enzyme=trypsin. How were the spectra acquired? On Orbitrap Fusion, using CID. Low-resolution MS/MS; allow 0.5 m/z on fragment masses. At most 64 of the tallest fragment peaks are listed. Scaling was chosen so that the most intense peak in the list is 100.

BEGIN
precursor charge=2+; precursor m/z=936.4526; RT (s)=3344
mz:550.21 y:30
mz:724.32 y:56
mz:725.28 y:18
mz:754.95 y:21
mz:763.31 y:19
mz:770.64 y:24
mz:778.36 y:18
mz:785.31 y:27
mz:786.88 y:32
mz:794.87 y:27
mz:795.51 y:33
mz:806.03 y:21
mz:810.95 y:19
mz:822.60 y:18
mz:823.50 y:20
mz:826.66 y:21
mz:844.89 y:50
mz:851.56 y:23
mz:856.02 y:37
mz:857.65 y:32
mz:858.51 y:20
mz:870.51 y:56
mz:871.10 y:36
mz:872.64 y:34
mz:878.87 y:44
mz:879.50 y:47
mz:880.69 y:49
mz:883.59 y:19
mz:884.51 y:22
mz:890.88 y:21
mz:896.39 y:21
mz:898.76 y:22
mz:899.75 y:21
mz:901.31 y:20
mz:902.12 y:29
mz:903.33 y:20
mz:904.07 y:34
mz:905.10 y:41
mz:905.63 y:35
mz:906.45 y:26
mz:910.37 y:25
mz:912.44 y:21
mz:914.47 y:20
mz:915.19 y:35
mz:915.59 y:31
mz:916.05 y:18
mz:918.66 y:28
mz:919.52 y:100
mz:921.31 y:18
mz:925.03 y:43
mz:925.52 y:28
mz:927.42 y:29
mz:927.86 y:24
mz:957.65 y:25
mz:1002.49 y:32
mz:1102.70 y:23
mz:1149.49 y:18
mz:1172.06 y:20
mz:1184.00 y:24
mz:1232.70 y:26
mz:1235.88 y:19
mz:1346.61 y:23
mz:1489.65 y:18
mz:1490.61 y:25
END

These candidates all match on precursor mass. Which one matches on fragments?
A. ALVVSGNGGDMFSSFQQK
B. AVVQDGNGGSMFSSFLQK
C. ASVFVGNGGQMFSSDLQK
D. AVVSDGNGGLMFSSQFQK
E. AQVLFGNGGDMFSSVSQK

Chosen: A (ALVVSGNGGDMFSSFQQK). Matched b and y fragment ions: 11 for A, 3 for B, 2 for C, 8 for D and 3 for E.

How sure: high, 99%
Labelled peaks: [(724.32, "y(6)"), (870.51, "b(10)"), (844.89, "y(16)^2+"), (871.10, "y(7)"), (1002.49, "y(8)"), (550.21, "y(4)"), (927.42, "precursor-18^2+"), (794.87, "y(15)^2+"), (1489.65, "y(14)"), (725.28, "y(6) M+1")]